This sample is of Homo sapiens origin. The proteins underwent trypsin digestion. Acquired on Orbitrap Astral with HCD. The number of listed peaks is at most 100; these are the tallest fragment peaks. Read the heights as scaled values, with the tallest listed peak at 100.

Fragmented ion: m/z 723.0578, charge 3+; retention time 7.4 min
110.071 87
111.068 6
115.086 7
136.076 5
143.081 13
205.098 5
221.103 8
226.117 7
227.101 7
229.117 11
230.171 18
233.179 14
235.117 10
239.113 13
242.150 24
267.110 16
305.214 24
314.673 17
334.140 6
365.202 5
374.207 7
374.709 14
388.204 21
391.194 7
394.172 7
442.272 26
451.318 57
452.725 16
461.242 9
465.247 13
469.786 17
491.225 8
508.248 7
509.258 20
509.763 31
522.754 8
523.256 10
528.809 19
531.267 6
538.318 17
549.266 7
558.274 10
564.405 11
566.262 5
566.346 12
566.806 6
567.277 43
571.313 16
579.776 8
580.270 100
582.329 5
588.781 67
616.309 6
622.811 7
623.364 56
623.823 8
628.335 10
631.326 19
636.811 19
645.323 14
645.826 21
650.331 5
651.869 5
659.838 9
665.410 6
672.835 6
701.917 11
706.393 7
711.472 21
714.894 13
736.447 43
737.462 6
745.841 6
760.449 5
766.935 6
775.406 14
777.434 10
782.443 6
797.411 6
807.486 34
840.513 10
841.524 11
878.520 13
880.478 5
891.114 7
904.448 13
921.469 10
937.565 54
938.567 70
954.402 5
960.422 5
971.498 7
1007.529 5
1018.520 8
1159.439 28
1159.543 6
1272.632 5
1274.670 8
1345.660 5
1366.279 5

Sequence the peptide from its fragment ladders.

The precursor's neutral mass is 2166.152 Da, given m/z 723.0578 and charge 3+.

y series, C-terminal end first, starting from the mass of water plus a proton (19.018):
y1 451.318: +432.300 = K(+304.21)
y2 566.346: +115.028 = D
y3 623.364: +57.018 = G
y4 736.447: +113.083 = L/I
y5 807.486: +71.039 = A
y6 878.520: +71.034 = A
Going from the last y ion to the whole peptide (MH+): 1288.64 = an unresolved gap

b series, read from the N-terminus, beginning at a proton (1.007):
b1 442.272: +441.265 = H with the terminal +304.21
b2 571.313: +129.041 = E
b3 628.335: +57.022 = G
b4 775.406: +147.071 = F
b5 904.448: +129.042 = E

Joining the ladders at b 904.448 and y 878.520: 385.20 = an unresolved gap

Combined: (tmtpro)-HEGFE<gap 385.20>AALGDK(tmtpro). These steps give only the mass of each gap. Read L as L or I.

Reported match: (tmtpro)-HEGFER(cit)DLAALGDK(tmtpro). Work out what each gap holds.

R(cit)DL weighs 385.196, for the gap of 385.20.
Peptide mass: 2166.157 Da (calculated).

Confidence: very likely, 90%
Fragment ions: immonium H (110.071), AA-CO internal (115.086), AA internal (143.081), GF internal (205.098), DL internal (229.117), ALG internal (242.150), tag ion (305.214), b3++ (314.673), EGF internal (334.140), b4++ (388.204), b1 (442.272), y1 (451.318), b5++ (452.725), GFER(cit) internal (491.225), b6-NH3++ (522.754), b6-NH3++ M+1 (523.256), b6++ (531.267), y2 (566.346), b2 (571.313), b7-H2O++ (579.776), b7-NH3++ (580.270), b7++ (588.781), y3 (623.364), b3 (628.335), b8-NH3++ (636.811), b8++ (645.323), b8++ M+1 (645.826), y4 (736.447), b4 (775.406), y5 (807.486), y6 (878.520), b5 (904.448)